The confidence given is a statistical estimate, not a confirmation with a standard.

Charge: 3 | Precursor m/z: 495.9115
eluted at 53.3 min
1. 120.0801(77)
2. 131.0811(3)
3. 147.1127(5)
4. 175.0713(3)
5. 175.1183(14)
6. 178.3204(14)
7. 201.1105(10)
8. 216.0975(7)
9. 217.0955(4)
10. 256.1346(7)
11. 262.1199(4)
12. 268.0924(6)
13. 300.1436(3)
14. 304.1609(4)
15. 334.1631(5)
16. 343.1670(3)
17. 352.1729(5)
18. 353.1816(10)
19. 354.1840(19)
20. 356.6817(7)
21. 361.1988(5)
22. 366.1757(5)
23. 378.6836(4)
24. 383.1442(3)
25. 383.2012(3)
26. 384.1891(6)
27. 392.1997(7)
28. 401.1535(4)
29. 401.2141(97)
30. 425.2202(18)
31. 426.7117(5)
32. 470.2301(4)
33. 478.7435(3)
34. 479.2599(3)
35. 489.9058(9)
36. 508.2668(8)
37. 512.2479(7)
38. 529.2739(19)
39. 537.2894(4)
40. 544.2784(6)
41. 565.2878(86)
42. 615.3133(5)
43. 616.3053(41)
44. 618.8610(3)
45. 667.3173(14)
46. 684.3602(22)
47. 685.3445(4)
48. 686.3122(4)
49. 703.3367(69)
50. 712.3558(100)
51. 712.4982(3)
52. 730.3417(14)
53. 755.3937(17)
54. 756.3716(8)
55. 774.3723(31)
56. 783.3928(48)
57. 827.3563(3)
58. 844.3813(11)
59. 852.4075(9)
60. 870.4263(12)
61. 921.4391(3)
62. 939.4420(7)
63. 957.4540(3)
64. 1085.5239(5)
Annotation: 712.3558 [b_6], 401.2141 [y_3], 565.2878 [b_5], 120.0801 [immonium F], 703.3367 [y_6], 783.3928 [b_7], 616.3053 [y_5], 774.3723 [y_7], 684.3602 [a_6], 529.2739 [y_4], 755.3937 [a_7], 175.1183 [y_1], 870.4263 [b_8], 201.1105 [y_3^2], 852.4075 [b_8-H2O], 489.9058 [precursor-H2O^3], 508.2668 [b_4], 392.1997 [b_7^2], 256.1346 [y_4-H2O^2], 356.6817 [b_6^2], 512.2479 [y_4-NH3], 939.4420 [b_9-H2O], 216.0975 [int SQ], 384.1891 [y_3-NH3], 1085.5239 [b_10], 352.1729 [y_6^2], 426.7117 [b_8-H2O^2], 361.1988 [b_3], 378.6836 [y_7-H2O^2], 686.3122 [y_6-NH3], 470.2301 [b_9-H2O^2], 304.1609 [y_2], 537.2894 [a_5], 921.4391 [y_8], 343.1670 [y_6-H2O^2], 957.4540 [b_9], 300.1436 [y_5-NH3^2], 383.2012 [y_3-H2O], 175.0713 [int SS]
Assignment: RGFFGFASSQPER, confident
Molecular formula: C67H96N20O19
Precursor error: -2.3 ppm
Intensity explained: 81%
Bonds covered: 10 of 12
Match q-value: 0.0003
Stretches of unproven order: R1-F3

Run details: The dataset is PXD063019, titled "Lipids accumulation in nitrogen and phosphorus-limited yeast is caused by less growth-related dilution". Species listed for the study: Yarrowia lipolytica and Rhodotorula toruloides. The sample: strain: IFO0880; material: cells; method: label-free data-dependent acquisition, Orbitrap Fusion Lumos. Peptides were generated by digestion with trypsin. These are HCD spectra.